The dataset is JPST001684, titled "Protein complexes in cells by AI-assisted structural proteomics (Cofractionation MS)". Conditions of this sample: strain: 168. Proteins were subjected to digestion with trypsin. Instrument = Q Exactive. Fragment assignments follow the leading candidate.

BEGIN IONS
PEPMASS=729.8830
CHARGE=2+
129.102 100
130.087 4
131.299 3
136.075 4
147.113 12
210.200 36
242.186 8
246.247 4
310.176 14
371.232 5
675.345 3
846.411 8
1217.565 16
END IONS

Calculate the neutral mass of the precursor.
Take the m/z, subtract 1.00728, multiply what remains by 2, and you get 1457.751 Da.

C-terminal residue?
Lysine, i.e. K.

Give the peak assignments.
147.113 -> y1 +K, 310.176 -> y2 +Y, 675.345 -> y5 +HEV, 846.411 -> y7 +NG, 242.186 -> b2 +IK, 371.232 -> b3 +E, 129.102 -> y1-H2O, 130.087 -> y1-NH3, 136.075 -> Y immonium

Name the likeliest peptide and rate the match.
IKEELNGHEVYK (99%)

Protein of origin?
Gluconokinase (gntK, P12011), residues 111 to 122.

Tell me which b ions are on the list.
b2 and b3.

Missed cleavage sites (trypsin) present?
1 in total, after K2.

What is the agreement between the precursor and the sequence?
m/z calculated: 729.8830. Resulting error: 0.0 ppm.